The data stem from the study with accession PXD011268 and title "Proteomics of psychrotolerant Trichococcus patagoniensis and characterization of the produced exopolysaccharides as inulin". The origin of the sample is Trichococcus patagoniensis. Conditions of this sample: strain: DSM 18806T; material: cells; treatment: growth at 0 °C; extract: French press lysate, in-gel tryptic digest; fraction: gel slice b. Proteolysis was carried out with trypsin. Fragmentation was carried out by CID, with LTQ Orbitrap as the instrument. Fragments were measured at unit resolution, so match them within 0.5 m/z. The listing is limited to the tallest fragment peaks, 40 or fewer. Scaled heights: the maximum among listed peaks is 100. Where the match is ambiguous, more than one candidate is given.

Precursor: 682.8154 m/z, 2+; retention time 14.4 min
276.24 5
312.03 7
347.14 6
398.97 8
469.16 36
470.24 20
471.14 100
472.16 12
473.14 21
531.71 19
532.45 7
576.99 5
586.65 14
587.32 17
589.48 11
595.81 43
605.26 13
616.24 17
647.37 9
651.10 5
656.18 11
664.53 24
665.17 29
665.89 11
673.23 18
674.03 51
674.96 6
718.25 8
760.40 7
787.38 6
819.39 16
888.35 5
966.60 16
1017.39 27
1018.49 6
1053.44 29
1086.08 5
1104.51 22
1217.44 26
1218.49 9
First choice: SSHSFTIRSNND - very high
Chemical formula: C55H85N19O22; Calculated mass: 1363.6117 Da; Error: +3.4 ppm; Intensity explained: 32%; Protein's organism: Trichococcus patagoniensis; Residues whose order the peaks leave open: R8-N11
Peak identities: 605.26 = y5+; 718.25 = y6+; 819.39 = y7+; 966.60 = y8+; 1053.44 = y9+; 595.81 = y10++; 312.03 = b3+; 398.97 = b4+; 647.37 = b6+; 760.40 = b7+; 616.24 = b11++; 888.35 = a8+; 674.03 = p-H2O++